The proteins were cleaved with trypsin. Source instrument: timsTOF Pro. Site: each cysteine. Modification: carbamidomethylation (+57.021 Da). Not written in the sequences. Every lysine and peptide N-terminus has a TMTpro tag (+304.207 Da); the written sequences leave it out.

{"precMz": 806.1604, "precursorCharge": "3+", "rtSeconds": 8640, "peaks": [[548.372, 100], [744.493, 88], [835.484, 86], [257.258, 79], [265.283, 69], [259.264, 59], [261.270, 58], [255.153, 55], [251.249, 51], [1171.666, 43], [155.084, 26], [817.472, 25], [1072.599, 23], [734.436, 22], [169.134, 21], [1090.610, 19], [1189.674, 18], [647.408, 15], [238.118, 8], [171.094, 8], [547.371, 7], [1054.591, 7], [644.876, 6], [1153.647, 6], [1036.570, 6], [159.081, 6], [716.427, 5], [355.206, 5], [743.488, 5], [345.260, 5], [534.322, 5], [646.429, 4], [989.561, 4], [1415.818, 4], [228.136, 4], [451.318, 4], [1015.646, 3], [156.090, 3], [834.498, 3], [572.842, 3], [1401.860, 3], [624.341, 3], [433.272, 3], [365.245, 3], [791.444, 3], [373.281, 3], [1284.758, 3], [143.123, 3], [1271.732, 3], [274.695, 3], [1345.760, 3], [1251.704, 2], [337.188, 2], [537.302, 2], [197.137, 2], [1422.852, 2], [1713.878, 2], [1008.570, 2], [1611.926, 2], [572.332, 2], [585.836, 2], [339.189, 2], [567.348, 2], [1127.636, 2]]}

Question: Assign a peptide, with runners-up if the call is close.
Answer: QTLSTPGTVVLGTIPVPK (0.99)

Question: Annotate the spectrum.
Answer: y(1)+ (451.318), y(2)+ (548.372), y(4)+ (744.493), y(7)+ (1015.646), b(1)+ (433.272), b(2)+ (534.322), b(3)+ (647.408), b(4)+ (734.436), b(5)+ (835.484), b(7)+ (989.561), b(8)+ (1090.610), b(9)+ (1189.674), b(4)-H2O+ (716.427), b(5)-H2O+ (817.472), b(8)-H2O+ (1072.599), b(9)-H2O+ (1171.666), int(PGTVVL) (567.348)

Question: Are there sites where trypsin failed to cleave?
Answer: None present.

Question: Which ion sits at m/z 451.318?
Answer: Peak at m/z 451.318, assigned y(1)+: the last residue (K), charge 1+.

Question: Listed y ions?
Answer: y1, y2, y4 and y7.